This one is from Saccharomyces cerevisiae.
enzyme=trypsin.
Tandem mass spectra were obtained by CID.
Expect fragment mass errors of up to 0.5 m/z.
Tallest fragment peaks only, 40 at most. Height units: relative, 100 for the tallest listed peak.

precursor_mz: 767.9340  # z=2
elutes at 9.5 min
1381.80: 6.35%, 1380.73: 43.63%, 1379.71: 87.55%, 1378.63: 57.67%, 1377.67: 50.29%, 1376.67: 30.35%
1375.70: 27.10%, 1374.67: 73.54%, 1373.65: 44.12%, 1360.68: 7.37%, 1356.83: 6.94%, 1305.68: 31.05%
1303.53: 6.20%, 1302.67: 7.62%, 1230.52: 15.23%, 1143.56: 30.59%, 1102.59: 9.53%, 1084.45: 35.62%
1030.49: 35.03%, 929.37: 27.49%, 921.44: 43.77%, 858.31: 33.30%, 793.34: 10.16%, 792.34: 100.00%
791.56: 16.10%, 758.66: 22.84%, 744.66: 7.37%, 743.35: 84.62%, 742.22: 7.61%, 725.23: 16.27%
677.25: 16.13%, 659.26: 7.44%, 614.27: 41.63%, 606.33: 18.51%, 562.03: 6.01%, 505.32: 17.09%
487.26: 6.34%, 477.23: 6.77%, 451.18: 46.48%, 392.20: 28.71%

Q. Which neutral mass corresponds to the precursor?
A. By the relation M = (m/z − 1.00728) × 2, M is 1533.853 Da.

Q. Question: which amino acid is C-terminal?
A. Residue: lysine (K).

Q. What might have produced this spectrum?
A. [iTRAQ8plex]-SLTADEYK[iTRAQ8plex]
Match confidence: 0.99

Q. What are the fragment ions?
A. 392.20 -> b1, 451.18 -> y1, 477.23 -> a2, 487.26 -> b2-H2O, 505.32 -> b2, 606.33 -> b3, 614.27 -> y2, 659.26 -> b4-H2O, 677.25 -> b4, 743.35 -> y3, 758.66 -> precursor-H2O 2+, 792.34 -> b5, 793.34 -> b5 iso1, 858.31 -> y4, 921.44 -> b6, 929.37 -> y5, 1030.49 -> y6, 1084.45 -> b7, 1143.56 -> y7

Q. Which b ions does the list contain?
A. b1, b2, b3, b4, b5, b6 and b7.

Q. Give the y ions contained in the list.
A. y1, y2, y3, y4, y5, y6 and y7.